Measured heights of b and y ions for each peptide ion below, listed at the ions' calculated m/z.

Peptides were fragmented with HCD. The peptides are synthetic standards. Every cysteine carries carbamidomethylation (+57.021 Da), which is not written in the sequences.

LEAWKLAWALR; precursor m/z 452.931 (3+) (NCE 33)
175.119	20	y1
243.134	27	b2
288.203	8	y2
314.171	4	b3
359.240	24	y3
371.218	2	b6 2+
429.271	24	y7 2+
522.311	10	y8 2+
545.319	39	y4
557.830	10	y9 2+
616.357	81	y5
622.351	16	y10 2+
628.345	4	b5
729.441	100	y6
857.536	47	y7

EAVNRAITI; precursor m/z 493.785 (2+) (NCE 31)
132.102	44	y1
201.087	22	b2
233.150	100	y2
300.155	1	b3
321.172	3	b6 2+
570.299	10	b5
573.372	7	y5
641.337	29	b6
687.415	43	y6
754.421	51	b7
786.483	42	y7
855.468	15	b8
857.520	8	y8

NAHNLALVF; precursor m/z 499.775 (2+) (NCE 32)
166.086	96	y1
265.155	26	y2
323.146	11	b3
437.189	17	b4
550.273	32	b5
621.310	100	b6
734.394	92	b7
833.463	15	b8

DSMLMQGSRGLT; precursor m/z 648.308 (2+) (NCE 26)
120.066	12	y1
203.066	10	b2
233.150	4	y2
290.171	1	y3
334.107	66	b3
359.696	3	y7 2+
425.216	7	y8 2+
446.272	7	y4
447.191	67	b4
481.758	7	y9 2+
503.726	4	b9 2+
532.237	18	b10 2+
533.304	11	y5
547.278	10	y10 2+
578.231	19	b5
588.779	5	b11 2+
590.326	76	y6
706.290	5	b6
718.384	79	y7
763.311	2	b7
849.425	100	y8
962.509	29	y9
1006.444	10	b9
1063.466	24	b10
1093.549	4	y10
1176.550	7	b11

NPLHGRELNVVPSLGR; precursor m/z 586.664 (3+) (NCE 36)
175.119	23	y1
212.103	6	b2
265.158	10	y5 2+
325.187	10	b3
345.224	3	y3
432.257	6	y4
459.251	13	b8 2+
516.273	29	b9 2+
529.309	100	y5
565.807	10	b10 2+
628.378	16	y6
648.873	29	y12 2+
717.402	74	y13 2+
727.446	6	y7
773.944	19	y14 2+
822.471	3	y15 2+
841.489	3	y8
917.495	3	b8
1031.538	6	b9

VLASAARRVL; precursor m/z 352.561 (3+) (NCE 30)
213.160	3	b2
343.227	1	y6 2+
386.743	6	y7 2+
413.256	4	b8 2+
422.262	100	y8 2+
478.804	59	y9 2+

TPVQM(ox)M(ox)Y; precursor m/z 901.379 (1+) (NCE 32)
199.108	34	b2
298.176	75	b3
329.117	59	y2
426.235	100	b4
476.152	62	y3
573.270	43	b5
604.211	25	y4
800.332	27	y6

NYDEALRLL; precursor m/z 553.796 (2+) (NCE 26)
132.102	2	y1
245.186	5	y2
278.114	27	b2
393.140	8	b3
401.287	13	y3
431.706	6	b7 2+
488.248	2	b8 2+
496.774	6	y8 2+
514.371	13	y4
522.183	4	b4
585.408	21	y5
593.220	3	b5
714.451	28	y6
829.478	100	y7
862.405	8	b7
975.489	3	b8
992.541	4	y8

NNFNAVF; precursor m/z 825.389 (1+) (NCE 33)
229.093	100	b2
376.162	69	b3
490.204	28	b4
561.242	75	b5

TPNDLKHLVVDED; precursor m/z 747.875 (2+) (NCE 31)
199.108	24	b2
263.087	36	y2
378.114	33	y3
428.178	27	b4
460.253	46	b8 2+
477.183	22	y4
509.788	100	b9 2+
541.262	11	b5
559.322	65	b10 2+
576.251	12	y5
616.835	92	b11 2+
648.825	11	y11 2+
669.357	16	b6
681.357	57	b12 2+
697.352	54	y12 2+
826.394	16	y7
919.500	35	b8
954.489	14	y8
1018.568	57	b9
1067.573	10	y9
1117.636	20	b10
1182.600	7	y10
1232.663	7	b11
1296.643	18	y11

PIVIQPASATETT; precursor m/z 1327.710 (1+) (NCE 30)
211.144	49	b2
221.113	2	y2
310.213	100	b3
423.297	41	b4
451.203	3	y4
522.241	2	y5
551.355	51	b5
609.273	3	y6
648.408	7	b6
719.445	9	b7
777.362	91	y8
806.477	8	b8
877.514	8	b9
905.421	9	y9
978.562	4	b10
1018.505	2	y10
1107.604	5	b11
1208.652	3	b12

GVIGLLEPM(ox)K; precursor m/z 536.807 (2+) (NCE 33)
147.113	11	y1
157.097	15	b2
270.181	6	b3
294.148	6	y2
327.203	44	b4
391.201	100	y3
440.287	6	b5
458.762	3	y8 2+
520.244	16	y4
633.328	32	y5
682.413	8	b7
746.412	15	y6
803.433	70	y7
916.517	14	y8

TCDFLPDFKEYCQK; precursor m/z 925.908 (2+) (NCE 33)
147.113	5	y1
262.086	31	b2
275.171	4	y2
377.113	76	b3
435.202	11	y3
501.739	2	y7 2+
524.181	34	b4
598.265	20	y4
607.779	13	y9 2+
637.265	7	b5
664.321	2	y10 2+
727.308	15	y5
737.855	2	y11 2+
795.369	2	y12 2+
855.403	8	y6
875.384	2	y13 2+
1002.471	19	y7
1117.498	7	y8
1214.551	100	y9
1327.635	12	y10
1474.703	3	y11
1589.730	6	y12

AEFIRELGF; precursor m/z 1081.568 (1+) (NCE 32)
201.087	35	b2
223.108	5	y2
348.155	97	b3
461.239	19	b4
617.341	60	b5
621.336	17	y5
734.420	19	y6
746.383	36	b6
859.467	15	b7
881.488	100	y7
916.489	21	b8